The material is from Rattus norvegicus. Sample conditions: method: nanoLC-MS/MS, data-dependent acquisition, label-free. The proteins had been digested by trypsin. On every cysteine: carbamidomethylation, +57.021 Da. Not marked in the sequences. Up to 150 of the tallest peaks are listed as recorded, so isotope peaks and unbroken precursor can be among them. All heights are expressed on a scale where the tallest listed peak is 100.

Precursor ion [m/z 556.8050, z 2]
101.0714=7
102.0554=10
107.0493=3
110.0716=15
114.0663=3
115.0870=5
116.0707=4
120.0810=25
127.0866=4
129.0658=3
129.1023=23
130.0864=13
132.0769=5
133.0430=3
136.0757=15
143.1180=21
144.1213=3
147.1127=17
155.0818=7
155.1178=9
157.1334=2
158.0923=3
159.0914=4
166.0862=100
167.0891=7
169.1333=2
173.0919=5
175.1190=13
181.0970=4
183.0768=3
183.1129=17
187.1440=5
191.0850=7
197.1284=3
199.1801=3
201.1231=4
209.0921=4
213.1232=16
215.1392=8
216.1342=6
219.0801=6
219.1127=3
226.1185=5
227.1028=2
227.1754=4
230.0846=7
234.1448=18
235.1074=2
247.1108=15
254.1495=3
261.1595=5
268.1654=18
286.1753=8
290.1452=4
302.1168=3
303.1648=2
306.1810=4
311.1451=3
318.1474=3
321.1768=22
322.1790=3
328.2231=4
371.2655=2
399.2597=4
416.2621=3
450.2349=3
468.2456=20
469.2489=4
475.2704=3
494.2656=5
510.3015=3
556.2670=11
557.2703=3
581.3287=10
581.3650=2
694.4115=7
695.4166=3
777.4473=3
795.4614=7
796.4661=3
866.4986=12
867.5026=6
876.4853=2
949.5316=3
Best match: VM(+15.99)ATLLFSSK (confidence 99%)
Molecular formula: C50H85N11O15S; Calculated mass: 1111.5947 Da; Share of listed intensity explained: 42%; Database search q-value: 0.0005; Residues the ladder does not order: V1-M2
Marked peaks: y1 147.11; y2 234.14; y3 321.18; y4 468.25; y5 581.33; y6 694.41; y7 795.46; y8 866.50; b2 247.11; b3 318.15; y1-H2O 129.10; y1-NH3 130.09; y2-H2O 216.13; y3-H2O 303.16; y4-H2O 450.23; y7-H2O 777.45; y9-CH4SO 949.53; b2-CH4SO 183.11; b3-CH4SO 254.15; b6-CH4SO 581.37; ATL-H2O internal 268.17; ATL internal 286.18; TLL internal 328.22; ATLL internal 399.26; immonium F 120.08; y3+i 322.18; y4+i 469.25; y6+i 695.42; y7+i 796.47; y8+i 867.50